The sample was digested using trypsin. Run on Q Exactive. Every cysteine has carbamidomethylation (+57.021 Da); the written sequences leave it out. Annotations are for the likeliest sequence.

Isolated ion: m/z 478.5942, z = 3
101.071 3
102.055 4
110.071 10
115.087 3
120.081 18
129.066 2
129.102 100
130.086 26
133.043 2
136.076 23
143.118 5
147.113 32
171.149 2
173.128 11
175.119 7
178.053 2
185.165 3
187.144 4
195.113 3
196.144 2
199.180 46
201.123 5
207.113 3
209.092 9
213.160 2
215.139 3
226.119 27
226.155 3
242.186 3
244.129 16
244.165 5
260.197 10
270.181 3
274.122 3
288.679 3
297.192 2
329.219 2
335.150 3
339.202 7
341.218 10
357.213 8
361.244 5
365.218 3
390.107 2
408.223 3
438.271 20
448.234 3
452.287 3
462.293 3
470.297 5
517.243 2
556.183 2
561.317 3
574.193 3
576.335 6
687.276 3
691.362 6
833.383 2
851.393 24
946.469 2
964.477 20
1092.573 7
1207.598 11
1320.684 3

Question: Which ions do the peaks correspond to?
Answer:
mz,ion
147.113,y(1) +K
260.197,y(2) +I
361.244,y(3) +T
462.293,y(4) +T
576.335,y(5) +N
691.362,y(6) +D
851.393,y(7) +C
964.477,y(8) +L
1092.573,y(9) +K
1207.598,y(10) +D
1320.684,y(11) +I
470.297,b(4)
129.102,y(1)-H2O
130.086,y(1)-NH3
242.186,y(2)-H2O
833.383,y(7)-H2O
946.469,y(8)-H2O
452.287,b(4)-H2O
199.180,a(2)
357.213,int(IDK)
390.107,int(CDN)
517.243,int(DKLC)
133.043,imm C(cam)

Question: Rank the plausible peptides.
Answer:
1) LIDKLCDNTTIK (high)

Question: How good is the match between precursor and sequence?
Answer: The calculated m/z is 478.5938, so the error is +0.8 ppm.

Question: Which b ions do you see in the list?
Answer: b4.